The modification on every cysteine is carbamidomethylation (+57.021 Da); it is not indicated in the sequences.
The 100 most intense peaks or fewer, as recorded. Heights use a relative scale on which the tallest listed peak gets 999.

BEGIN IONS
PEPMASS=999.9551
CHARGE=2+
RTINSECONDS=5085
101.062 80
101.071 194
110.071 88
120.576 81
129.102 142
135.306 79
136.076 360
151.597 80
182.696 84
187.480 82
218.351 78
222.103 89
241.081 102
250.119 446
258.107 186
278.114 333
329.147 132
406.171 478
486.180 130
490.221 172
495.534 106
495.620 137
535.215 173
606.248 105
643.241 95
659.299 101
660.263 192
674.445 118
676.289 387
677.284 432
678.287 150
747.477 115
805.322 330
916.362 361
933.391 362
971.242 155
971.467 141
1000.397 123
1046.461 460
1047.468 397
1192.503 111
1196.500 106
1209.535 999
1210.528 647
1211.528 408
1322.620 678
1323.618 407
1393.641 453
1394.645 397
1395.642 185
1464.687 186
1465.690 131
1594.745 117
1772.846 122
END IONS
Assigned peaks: 490.221 -> y(4), 676.289 -> y(6), 805.322 -> y(7), 933.391 -> y(8), 1046.461 -> y(9), 1209.535 -> y(10), 1322.620 -> y(11), 1393.641 -> y(12), 1464.687 -> y(13), 278.114 -> b(2), 406.171 -> b(3), 535.215 -> b(4), 606.248 -> b(5), 677.284 -> b(6), 129.102 -> y(1)-H2O, 916.362 -> y(8)-NH3, 1192.503 -> y(10)-NH3, 660.263 -> b(6)-NH3, 250.119 -> a(2), 258.107 -> internal QE, 329.147 -> internal QEA, 101.071 -> imm Q, 136.076 -> imm Y, 678.287 -> b(6) isotope, 1047.468 -> y(9) isotope, 1210.528 -> y(10) isotope, 1211.528 -> y(10) 2nd isotope, 1323.618 -> y(11) isotope, 1394.645 -> y(12) isotope, 1395.642 -> y(12) 2nd isotope, 1465.690 -> y(13) isotope
Sequence: NYQEAAIYLQEGENNDK
Assignment confidence: 99%
Chemical formula: C85H127N23O33
Calculated monoisotopic mass: 1997.8967 Da
Matched intensity: 81%
Observed mass: 1997.896 Da
Stretches of unproven order: N1-Y2, G12-E13, N14-K17

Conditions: The sample originates from Homo sapiens. The sample: method: Q Exactive, LC-MS/MS. The spectra were recorded with HCD fragmentation.